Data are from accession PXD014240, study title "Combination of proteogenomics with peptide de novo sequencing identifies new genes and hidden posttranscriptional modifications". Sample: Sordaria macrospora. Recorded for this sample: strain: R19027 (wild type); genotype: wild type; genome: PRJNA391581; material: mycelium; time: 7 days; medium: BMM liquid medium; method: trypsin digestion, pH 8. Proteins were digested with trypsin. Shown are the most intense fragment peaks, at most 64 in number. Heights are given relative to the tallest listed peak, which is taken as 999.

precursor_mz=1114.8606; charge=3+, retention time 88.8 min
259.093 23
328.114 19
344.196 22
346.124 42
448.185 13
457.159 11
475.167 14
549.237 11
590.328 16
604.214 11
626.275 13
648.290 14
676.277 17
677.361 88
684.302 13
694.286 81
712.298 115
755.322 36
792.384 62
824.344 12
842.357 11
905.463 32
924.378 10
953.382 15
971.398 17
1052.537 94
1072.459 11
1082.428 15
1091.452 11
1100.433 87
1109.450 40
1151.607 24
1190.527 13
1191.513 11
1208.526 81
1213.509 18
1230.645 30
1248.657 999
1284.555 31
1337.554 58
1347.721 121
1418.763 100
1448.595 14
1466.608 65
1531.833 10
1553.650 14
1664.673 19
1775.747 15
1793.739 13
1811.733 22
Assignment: SGVGM[Oxidation]TYPDGQVEESEEIAVPVFLDSGGTLSR (99%)
Modifications: oxidation on M5 | Chemical formula: C143H224N36O54S | Error: -0.3 ppm | Precursor neutral mass: 3341.560 Da | Residues the ladder does not order: S1-M5, P8-D9, G10-Q11, G27-R32
Ions assigned: 590.328 (y6), 677.361 (y7), 792.384 (y8), 905.463 (y9), 1052.537 (y10), 1151.607 (y11), 1248.657 (y12), 1347.721 (y13), 1418.763 (y14), 1531.833 (y15), 448.185 (b5), 549.237 (b6), 712.298 (b7), 924.378 (b9), 1109.450 (b11), 1208.526 (b12), 1337.554 (b13), 1466.608 (b14), 1553.650 (b15), 1811.733 (b17), 1230.645 (y12-H2O), 694.286 (b7-H2O), 1091.452 (b11-H2O), 1190.527 (b12-H2O), 1191.513 (b12-NH3), 1448.595 (b14-H2O), 1664.673 (b16-H2O), 1793.739 (b17-H2O), 684.302 (a7), 259.093 (internal EE), 328.114 (internal EES-H2O), 344.196 (internal PVF), 346.124 (internal EES), 475.167 (internal EESE), 626.275 (internal PDGQVE)